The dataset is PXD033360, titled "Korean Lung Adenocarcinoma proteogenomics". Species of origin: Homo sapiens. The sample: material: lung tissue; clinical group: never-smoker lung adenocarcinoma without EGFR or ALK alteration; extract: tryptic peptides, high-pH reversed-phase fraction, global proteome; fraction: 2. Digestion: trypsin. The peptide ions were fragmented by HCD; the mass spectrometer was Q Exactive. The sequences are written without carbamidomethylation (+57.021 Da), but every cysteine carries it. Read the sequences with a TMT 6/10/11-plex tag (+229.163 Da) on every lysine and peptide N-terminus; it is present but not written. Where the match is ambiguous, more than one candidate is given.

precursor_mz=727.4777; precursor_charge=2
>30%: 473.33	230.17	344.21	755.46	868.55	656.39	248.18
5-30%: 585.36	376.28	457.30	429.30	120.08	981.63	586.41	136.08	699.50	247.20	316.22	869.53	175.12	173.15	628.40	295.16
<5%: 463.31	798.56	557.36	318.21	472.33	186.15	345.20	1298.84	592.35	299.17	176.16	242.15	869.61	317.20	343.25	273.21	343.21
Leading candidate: NIQAVLLPK [secure, 99%]
Modified residues: only the fixed ones
Theoretical neutral mass: 1452.9434 Da
Precursor mass error: -1.7 ppm
Matched intensity: 77%
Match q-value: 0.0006
Precursor neutral mass: 1452.941 Da
Order not fixed by the main ion series: none
Explained peaks: 376.28: y1 +K | 473.33: y2 +P | 586.41: y3 +L | 699.50: y4 +L | 798.56: y5 +V | 344.21: b1 +N | 457.30: b2 +I | 585.36: b3 +Q | 656.39: b4 +A | 755.46: b5 +V | 868.55: b6 +L | 981.63: b7 +L | 316.22: a1 | 429.30: a2 | 557.36: a3 | 628.40: a4 | 242.15: internal IQ | 299.17: internal QAV | 230.17: tag ion